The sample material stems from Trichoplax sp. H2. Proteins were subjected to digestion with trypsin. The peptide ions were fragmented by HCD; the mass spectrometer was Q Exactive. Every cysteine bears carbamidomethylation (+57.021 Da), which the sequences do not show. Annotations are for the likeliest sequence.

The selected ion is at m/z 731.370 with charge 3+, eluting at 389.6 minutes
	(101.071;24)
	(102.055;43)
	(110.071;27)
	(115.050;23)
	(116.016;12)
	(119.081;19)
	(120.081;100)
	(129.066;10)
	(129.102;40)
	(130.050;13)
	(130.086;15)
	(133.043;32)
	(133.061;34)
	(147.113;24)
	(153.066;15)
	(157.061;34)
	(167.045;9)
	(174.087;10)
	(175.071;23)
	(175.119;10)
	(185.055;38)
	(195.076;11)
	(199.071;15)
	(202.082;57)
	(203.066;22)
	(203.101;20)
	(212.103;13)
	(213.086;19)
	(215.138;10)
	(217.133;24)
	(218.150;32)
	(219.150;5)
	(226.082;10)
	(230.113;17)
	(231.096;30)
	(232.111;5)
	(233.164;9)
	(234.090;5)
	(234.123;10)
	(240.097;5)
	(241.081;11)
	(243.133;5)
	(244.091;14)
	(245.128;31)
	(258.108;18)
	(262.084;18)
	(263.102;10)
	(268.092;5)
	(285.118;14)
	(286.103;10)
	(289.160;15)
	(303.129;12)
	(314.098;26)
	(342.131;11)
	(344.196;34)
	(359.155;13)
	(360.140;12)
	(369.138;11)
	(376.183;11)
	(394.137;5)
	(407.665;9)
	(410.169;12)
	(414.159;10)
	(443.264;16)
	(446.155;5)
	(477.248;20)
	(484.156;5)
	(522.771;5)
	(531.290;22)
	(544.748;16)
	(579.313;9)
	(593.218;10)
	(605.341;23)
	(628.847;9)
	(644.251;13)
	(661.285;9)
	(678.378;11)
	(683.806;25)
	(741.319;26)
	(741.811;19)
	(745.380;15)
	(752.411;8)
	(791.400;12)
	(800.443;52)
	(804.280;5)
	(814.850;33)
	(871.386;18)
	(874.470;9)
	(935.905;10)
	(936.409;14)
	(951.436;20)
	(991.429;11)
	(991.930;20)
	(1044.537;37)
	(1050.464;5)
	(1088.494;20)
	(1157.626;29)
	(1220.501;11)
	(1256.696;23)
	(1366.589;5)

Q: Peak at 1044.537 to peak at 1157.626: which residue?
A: The distance between the peaks is 113.089, which fits the residue mass of leucine or isoleucine (L/I), 113.084.

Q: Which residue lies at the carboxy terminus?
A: Arginine (R).

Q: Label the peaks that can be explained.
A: 175.12 [y1 +R], 289.16 [y2 +N], 531.29 [y4 +LE], 745.38 [y6 +VD], 1044.54 [y9 +GNK], 522.77 [y9²⁺], 1157.63 [y10 +L], 579.31 [y10²⁺], 1256.70 [y11 +V], 628.85 [y11²⁺], 678.38 [y12²⁺ +V], 800.44 [y14²⁺ +PF], 203.07 [b2 +DS], 446.16 [b4 +EN], 593.22 [b5 +F], 936.41 [b8 +PFV], 185.06 [b2-H2O], 314.10 [b3-H2O], 175.07 [a2], 344.20 [internal-PFV], 443.26 [internal-PFVV], 102.06 [imm E], 120.08 [imm F]

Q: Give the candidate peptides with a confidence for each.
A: DSENFPFVVLGNKVDLENR, secure, 99%